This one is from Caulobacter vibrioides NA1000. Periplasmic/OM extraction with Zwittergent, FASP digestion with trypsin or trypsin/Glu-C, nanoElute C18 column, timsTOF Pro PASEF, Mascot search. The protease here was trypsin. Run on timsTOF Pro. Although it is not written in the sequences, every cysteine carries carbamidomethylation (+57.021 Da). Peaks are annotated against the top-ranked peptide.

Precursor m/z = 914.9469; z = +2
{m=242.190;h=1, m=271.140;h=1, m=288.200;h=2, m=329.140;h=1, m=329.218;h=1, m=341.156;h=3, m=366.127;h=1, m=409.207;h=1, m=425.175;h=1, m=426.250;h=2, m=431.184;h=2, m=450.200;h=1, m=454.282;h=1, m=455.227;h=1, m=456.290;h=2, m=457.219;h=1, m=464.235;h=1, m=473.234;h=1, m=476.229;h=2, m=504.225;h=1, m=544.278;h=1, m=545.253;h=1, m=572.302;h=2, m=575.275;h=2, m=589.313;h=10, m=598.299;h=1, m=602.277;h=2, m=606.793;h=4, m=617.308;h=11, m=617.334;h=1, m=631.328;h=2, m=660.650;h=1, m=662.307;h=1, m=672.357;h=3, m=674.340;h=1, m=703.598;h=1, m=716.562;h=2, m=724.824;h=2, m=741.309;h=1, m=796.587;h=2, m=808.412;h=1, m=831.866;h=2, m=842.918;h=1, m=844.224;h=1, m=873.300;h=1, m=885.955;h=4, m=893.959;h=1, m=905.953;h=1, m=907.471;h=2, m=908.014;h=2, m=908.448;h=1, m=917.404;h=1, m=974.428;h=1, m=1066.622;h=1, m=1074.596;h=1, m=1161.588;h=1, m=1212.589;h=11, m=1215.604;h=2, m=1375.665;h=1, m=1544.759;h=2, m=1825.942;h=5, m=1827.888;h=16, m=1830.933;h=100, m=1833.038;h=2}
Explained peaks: no ion series assigned
Best match: no peptide assigned